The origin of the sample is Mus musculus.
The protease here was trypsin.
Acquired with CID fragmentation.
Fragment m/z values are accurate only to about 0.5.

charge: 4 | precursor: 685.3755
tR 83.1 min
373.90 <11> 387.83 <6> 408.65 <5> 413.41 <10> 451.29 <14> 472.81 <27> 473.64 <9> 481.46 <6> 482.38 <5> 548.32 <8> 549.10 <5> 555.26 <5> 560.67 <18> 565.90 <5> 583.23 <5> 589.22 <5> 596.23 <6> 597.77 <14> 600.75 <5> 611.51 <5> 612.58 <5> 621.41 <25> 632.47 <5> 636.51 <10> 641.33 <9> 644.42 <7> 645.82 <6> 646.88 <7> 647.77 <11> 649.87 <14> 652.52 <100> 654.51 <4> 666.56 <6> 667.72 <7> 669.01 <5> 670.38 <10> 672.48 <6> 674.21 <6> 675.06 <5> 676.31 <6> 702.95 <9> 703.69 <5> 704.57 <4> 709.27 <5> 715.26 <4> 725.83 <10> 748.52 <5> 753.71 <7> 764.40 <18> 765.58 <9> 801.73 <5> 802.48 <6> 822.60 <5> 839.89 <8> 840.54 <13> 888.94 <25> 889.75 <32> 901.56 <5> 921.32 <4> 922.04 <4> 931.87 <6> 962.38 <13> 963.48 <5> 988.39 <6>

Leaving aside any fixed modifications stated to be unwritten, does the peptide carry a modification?
Yes, this peptide has a TMTpro tag on the N-terminus, phosphorylation on S17 and a TMTpro tag on K21.

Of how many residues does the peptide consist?
Peptide length = 21 residues.

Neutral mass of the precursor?
Evaluating 4 × (m/z − 1.00728) gives 2737.473 Da.

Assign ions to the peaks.
y1 +K[+304.2071] = 451.29, y4++ +PPT = 373.90, y8++ = 597.77, y10++ +PI = 702.95, y13++ +SST = 840.54, y14++ +P = 888.94, b7 = 962.38, b7 isotope = 963.48

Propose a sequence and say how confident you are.
[+304.2071]-TAPVTSTPSSTPIPALS[+79.9663]PPTK[+304.2071]
Confidence: high